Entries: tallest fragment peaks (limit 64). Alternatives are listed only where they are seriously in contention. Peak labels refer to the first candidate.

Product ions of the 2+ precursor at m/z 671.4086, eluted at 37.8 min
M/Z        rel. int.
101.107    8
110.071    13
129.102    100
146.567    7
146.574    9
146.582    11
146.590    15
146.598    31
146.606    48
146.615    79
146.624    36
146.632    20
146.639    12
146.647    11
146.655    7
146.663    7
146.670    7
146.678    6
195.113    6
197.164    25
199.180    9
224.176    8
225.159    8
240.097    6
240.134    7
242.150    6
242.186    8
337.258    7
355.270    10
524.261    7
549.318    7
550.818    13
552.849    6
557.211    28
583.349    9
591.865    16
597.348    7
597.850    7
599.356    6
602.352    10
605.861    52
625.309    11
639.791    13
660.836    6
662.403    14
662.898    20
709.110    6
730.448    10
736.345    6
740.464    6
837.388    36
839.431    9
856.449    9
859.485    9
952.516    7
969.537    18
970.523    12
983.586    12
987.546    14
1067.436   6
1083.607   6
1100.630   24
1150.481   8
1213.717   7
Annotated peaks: 602.352: y5, 730.448: y6 +K, 859.485: y7 +E, 987.546: y8 +Q, 1100.630: y9 +I, 550.818: y9^2+, 1213.717: y10 +L, 242.186: b2 +KL, 355.270: b3 +I, 740.464: b6 +QEK, 983.586: b8 +KD, 549.318: b9^2+ +N, 605.861: b10^2+ +L, 969.537: y8-H2O, 970.523: y8-NH3, 1083.607: y9-NH3, 224.176: b2-H2O, 225.159: b2-NH3, 337.258: b3-H2O, 597.348: b10-NH3^2+, 101.107: a1, 662.403: precursor-H2O^2+, 662.898: precursor-NH3^2+, 597.850: b10-NH3^2+ iso1
Possible sequences:
#1 KLIQEKKDNLL | 99%
PTMs: none
Elemental formula: C60H108N16O18
Calculated monoisotopic mass: 1340.8028 Da
Cleavages seen: 9 of 10
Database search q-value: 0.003
From protein: Kinetochore protein Spc25 (SPC25, Q9HBM1)
Position in protein: 73-83
Precursor neutral mass: 1340.803 Da

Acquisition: Source organism: Homo sapiens. Experimental condition: run type: fraction series; strain: SK-N-MC expressing HLA-A*02:01; material: cells; health: Ewing sarcoma; treatment: interferon gamma; dose: 100 IU/mL; time: 24 h; extract: HLA class I peptides (bb7.2 immunoprecipitation); fraction: 7. The peptides were analyzed without enzymatic digestion. Peptides were fragmented with HCD and the spectra were recorded on Orbitrap Fusion.